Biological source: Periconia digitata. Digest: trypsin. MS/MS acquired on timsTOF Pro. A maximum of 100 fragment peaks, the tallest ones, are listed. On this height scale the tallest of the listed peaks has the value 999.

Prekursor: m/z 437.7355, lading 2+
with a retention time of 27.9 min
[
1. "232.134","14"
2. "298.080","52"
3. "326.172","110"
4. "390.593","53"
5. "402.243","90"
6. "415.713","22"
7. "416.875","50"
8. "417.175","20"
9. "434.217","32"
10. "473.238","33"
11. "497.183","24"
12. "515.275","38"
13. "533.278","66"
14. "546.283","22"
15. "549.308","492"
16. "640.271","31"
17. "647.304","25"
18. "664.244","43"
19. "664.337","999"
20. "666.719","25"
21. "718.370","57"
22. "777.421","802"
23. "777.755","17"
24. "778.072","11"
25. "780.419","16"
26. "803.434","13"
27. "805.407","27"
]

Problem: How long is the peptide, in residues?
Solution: Peptide length = 8 residues.

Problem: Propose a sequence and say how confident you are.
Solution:
- PLDFGIGR: confident

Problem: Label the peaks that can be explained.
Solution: b3 (326.172), y4 (402.243), b4 (473.238), y5 (549.308), y6-NH3 (647.304), y6 (664.337), y7 (777.421)